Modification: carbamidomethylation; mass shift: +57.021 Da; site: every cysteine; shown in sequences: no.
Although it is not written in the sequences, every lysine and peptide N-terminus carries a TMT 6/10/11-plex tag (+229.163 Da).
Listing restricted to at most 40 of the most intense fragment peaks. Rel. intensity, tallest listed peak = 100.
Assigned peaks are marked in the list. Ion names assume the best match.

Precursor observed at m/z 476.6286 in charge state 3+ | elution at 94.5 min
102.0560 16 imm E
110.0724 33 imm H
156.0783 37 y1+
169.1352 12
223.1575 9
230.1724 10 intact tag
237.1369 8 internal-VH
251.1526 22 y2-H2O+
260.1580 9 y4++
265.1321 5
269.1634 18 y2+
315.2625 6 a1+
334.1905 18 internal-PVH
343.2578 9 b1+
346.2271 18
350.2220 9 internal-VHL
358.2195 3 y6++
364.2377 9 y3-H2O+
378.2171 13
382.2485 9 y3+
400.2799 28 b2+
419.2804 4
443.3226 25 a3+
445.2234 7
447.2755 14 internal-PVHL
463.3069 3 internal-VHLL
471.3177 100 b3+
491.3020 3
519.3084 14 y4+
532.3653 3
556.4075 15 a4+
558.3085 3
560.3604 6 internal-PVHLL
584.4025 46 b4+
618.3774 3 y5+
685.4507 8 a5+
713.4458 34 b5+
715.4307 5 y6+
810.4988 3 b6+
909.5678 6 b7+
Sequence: IGALEPVHLLH 0.99
PTMs: only the fixed ones | Elemental formula: C64[13C]4H111N16[15N]O16 | Calculated monoisotopic mass: 1426.8499 Da | Share of listed intensity explained: 87% | Bonds covered: 10 of 10 | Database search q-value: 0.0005 | From protein: Rhamnan synthesis F (Dhaf_4462, B8FVR3) | Location: 423-433 | Organism: Desulfitobacterium hafniense | Specificity: one end was not made by the enzyme | Order taken from the database: none

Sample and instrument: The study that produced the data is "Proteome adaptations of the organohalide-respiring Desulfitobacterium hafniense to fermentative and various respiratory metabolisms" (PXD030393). The sample was prepared from Desulfitobacterium hafniense DCB-2. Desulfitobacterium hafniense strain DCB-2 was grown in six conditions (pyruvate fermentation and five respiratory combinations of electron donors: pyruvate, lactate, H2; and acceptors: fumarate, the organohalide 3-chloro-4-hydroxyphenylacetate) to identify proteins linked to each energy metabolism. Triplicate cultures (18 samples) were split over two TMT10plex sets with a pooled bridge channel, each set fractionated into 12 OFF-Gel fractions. Conditions of this sample: strain: DCB-2; material: cells; extract: OFF-Gel peptide fraction; fraction: 08. Peptides were produced with trypsin as the protease. Spectra from Orbitrap Fusion Lumos, fragmentation method HCD.